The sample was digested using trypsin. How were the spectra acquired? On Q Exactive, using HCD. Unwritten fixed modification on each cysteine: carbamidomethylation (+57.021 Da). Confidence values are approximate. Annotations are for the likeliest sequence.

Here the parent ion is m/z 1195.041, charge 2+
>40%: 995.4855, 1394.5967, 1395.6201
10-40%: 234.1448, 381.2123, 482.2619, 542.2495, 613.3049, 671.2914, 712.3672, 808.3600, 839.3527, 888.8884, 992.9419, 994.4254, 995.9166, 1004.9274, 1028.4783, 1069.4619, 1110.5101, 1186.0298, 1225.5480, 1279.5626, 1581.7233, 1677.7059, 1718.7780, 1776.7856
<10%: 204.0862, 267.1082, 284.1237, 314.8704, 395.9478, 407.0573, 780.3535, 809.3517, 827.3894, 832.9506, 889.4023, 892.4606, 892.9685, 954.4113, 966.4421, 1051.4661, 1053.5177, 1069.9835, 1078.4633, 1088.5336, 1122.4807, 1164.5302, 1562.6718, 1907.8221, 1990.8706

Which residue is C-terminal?
That is lysine (K).

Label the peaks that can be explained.
234.1448 is y(2), 381.2123 is y(3), 482.2619 is y(4), 613.3049 is y(5), 712.3672 is y(6), 827.3894 is y(7), 995.4855 is y(9), 1110.5101 is y(10), 1225.5480 is y(11), 1395.6201 is y(13), 1581.7233 is y(14), 1718.7780 is y(15), 992.9419 is y(17)^2, 1028.4783 is y(18)^2, 542.2495 is b(4), 671.2914 is b(5), 808.3600 is b(6), 994.4254 is b(7), 1051.4661 is b(8), 1164.5302 is b(9), 1279.5626 is b(10), 1394.5967 is b(11), 1562.6718 is b(13), 1677.7059 is b(14), 839.3527 is b(14)^2, 1776.7856 is b(15), 888.8884 is b(15)^2, 1907.8221 is b(16), 954.4113 is b(16)^2, 1004.9274 is b(17)^2, 1078.4633 is b(18)^2, 1990.8706 is b(17)-H2O, 995.9166 is b(17)-H2O^2, 1069.4619 is b(18)-H2O^2, 780.3535 is a(6), 1186.0298 is prec-H2O^2, 267.1082 is HE internal, 284.1237 is DPA internal

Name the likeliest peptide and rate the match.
{"FWAHEHWGLDDPADVMTFSK": "very high"}

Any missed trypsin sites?
Zero missed sites.

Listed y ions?
y2, y3, y4, y5, y6, y7, y9, y10, y11, y13, y14, y15, y17 and y18.